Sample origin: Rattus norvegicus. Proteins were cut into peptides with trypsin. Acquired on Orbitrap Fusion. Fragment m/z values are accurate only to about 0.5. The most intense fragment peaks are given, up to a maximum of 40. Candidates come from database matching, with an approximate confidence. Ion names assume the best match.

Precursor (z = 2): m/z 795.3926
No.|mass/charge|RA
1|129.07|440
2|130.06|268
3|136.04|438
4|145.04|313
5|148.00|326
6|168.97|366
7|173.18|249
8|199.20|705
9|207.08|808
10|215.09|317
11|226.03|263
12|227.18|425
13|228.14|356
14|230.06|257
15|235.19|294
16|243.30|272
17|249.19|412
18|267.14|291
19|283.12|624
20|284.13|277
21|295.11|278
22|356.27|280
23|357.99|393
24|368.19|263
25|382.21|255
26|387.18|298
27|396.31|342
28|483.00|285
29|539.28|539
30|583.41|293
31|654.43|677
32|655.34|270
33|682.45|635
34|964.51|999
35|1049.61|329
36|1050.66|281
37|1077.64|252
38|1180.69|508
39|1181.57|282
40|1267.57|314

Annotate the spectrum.
148.00 y1, 295.11 y2, 382.21 y3, 357.99 b3, 583.41 b5, 682.45 b6, 964.51 b9, 483.00 b9²⁺, 1077.64 b10, 539.28 b10²⁺

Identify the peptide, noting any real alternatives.
SNRPQVPANLMSFE (99%)